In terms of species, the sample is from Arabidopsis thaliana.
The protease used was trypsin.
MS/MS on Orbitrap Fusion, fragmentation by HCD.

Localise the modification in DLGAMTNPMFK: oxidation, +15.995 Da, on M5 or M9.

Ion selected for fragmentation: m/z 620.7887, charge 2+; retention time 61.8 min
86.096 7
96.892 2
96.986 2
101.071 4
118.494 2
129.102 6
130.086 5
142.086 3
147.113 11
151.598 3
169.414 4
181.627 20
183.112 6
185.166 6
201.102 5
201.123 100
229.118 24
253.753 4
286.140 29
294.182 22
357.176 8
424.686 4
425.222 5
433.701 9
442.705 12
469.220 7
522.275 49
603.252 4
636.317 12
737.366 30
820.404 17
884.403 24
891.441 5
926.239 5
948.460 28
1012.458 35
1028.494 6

y4 at 522.275, y5 at 636.317 and y6 at 737.366: consistent with M5, not with M9. The modification is located at M5, i.e. DLGAM[Oxidation]TNPMFK.

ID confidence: very strong
Identified fragments: 147.11: y1 | 294.18: y2 | 425.22: y3 | 522.28: y4 | 636.32: y5 | 737.37: y6 | 884.40: y7 | 442.71: y7^2 | 1012.46: y9 | 229.12: b2 | 286.14: b3 | 357.18: b4 | 129.10: y1-H2O | 130.09: y1-NH3 | 820.40: y7-CH4SO | 433.70: y7-H2O^2 | 891.44: y8-CH4SO | 469.22: y8-H2O^2 | 948.46: y9-CH4SO | 201.12: a2 | 86.10: imm. L/I